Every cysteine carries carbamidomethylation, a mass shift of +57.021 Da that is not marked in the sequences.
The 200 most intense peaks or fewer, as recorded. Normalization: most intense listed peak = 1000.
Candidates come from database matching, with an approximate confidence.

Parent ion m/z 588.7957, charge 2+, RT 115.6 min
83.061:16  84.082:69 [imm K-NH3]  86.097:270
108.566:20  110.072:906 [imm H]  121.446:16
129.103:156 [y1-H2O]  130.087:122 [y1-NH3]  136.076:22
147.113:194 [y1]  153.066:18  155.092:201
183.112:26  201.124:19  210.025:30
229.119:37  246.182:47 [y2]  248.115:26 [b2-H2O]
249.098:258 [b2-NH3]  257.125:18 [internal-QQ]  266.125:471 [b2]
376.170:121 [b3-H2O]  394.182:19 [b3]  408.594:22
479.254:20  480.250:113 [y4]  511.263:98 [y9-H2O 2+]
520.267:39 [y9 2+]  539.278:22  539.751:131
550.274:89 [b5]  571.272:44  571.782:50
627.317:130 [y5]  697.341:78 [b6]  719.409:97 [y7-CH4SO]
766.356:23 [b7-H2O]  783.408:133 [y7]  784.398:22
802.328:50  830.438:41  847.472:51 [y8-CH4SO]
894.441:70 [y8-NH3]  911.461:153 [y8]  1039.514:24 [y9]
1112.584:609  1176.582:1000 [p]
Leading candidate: HQQGVFSM(ox)VK, confident, 99%
Chemical formula: C51H81N15O15S
Monoisotopic mass: 1175.5757 Da
Bonds covered: 7 of 9
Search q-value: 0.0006
Organism: Helicobacter pylori
Precursor neutral mass: 1175.577 Da

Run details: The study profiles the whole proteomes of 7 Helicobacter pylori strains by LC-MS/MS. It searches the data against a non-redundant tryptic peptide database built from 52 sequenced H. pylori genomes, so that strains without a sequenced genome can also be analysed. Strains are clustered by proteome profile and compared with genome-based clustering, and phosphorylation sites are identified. Digest: trypsin.